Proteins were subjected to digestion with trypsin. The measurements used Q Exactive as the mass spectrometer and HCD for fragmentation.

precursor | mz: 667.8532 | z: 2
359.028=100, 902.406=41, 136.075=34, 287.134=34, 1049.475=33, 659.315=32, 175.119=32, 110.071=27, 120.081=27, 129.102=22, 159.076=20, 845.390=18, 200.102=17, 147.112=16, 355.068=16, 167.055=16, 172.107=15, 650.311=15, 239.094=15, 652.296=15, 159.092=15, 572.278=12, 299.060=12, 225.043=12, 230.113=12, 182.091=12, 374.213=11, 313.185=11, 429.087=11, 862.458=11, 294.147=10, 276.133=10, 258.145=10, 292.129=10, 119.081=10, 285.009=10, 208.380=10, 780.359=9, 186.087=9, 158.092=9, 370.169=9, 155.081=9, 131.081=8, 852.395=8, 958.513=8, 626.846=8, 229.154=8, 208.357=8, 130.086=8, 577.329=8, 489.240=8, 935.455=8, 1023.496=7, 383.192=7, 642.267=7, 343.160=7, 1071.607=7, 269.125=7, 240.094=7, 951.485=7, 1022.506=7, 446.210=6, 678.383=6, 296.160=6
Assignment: QAISEQTGLLM(+15.99)K
Conf.: very likely
Mods: oxidation on M11
Intensity explained: 17%
Bond coverage: 6 of 11
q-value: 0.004
Residues whose order the peaks leave open: Q1-A2, S4-Q6, G8-L10
Marked peaks: 129.102 y1-H2O | 130.086 y1-NH3 | 147.112 y1 | 172.107 a2 | 182.091 b2-H2O | 200.102 b2 | 294.147 y2 | 296.160 b3-NH3 | 313.185 b3 | 383.192 b4-NH3 | 577.329 y5 | 678.383 y6 | 958.513 y9-CH4SO | 1022.506 y9